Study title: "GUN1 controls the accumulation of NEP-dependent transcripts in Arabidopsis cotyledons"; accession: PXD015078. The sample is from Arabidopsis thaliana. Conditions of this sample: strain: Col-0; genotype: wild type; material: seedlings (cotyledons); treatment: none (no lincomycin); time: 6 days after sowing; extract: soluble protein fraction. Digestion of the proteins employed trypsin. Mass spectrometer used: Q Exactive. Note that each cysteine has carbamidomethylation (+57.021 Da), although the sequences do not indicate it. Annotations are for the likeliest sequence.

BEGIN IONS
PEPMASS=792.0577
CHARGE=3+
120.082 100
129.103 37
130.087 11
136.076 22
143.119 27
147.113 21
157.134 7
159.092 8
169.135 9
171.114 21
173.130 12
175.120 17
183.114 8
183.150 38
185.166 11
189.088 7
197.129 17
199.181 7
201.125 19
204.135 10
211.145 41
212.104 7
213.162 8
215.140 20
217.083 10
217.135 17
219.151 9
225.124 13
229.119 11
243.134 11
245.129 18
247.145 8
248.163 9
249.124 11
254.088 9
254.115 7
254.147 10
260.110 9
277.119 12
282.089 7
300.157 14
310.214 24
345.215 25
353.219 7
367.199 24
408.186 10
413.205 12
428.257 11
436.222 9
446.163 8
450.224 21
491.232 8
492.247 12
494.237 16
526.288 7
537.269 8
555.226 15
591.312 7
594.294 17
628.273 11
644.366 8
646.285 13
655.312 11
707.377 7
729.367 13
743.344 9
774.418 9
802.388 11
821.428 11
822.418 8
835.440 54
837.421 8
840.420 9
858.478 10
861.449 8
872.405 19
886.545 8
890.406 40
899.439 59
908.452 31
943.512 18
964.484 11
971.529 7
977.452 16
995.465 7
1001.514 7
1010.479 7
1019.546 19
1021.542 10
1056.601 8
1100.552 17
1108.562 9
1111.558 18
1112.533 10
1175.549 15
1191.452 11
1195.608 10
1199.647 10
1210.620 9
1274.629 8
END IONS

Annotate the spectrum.
y1 +K	147.11
y2 +T	248.16
y3 +P	345.22
y4 +M(ox)	492.25
y5 +Y	655.31
y6 +F	802.39
y7 +P	899.44
y7^2	450.22
y9 +FE	1175.55
y10 +V	1274.63
b2 +VC	260.11
b6	646.29
b7 +P	743.34
b8 +F	890.41
b10 +PL	1100.55
y1-H2O	129.10
y1-NH3	130.09
y7-CH4SO	835.44
y8-H2O	1010.48
y9-CH4SO	1111.56
y10-CH4SO	1210.62
y16-NH3^2	964.48
b6-H2O	628.27
b8-H2O	872.41
int(PLV)	310.21
immonium F	120.08
immonium Y	136.08

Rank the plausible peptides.
  VCGLDTPFPLVFEPFYM(ox)PTK, probability 0.99

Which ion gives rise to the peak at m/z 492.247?
m/z 492.247 is y4: the last 4 residues (MPTK), charge 1+.

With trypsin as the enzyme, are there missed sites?
No.

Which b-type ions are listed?
b2, b6, b7, b8 and b10.